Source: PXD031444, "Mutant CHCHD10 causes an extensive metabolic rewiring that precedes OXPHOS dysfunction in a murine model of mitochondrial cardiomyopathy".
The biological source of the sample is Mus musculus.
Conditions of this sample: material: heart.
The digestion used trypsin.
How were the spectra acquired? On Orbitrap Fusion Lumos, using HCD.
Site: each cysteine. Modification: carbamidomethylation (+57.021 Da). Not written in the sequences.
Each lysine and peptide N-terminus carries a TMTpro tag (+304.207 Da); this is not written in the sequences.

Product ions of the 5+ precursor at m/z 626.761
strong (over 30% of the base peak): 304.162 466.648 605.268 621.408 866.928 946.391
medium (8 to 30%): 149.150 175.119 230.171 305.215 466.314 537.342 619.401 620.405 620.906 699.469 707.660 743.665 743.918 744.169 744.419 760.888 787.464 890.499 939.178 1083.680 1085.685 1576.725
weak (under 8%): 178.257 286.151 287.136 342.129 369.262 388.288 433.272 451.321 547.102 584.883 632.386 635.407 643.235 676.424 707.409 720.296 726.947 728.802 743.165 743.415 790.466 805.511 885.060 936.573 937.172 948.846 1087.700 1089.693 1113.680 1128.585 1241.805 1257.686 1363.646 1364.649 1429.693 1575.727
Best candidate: KIKDPDAAKPEDWDER (confidence 99%)
Elemental formula: C115[13C]28H229N27[15N]8O41 | Intensity explained: 52% | Bond coverage: 8 of 15 | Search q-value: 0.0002 | Organism: Mus musculus | Neutral mass: 3128.769 Da
Assignments: 175.119: y1 | 286.151: y2-H2O | 287.136: y2-NH3 | 304.162: y2 | 305.215: intact tag | 342.129: int PED | 369.262: b1²⁺ | 466.648: b4³⁺ | 537.342: b6³⁺ | 605.268: y4 | 643.235: int PEDWD | 699.469: b4²⁺ | 720.296: y5 | 728.802: b9³⁺ | 760.888: y10²⁺ | 787.464: int PDAAK | 805.511: b6²⁺ | 866.928: y12²⁺ | 946.391: y7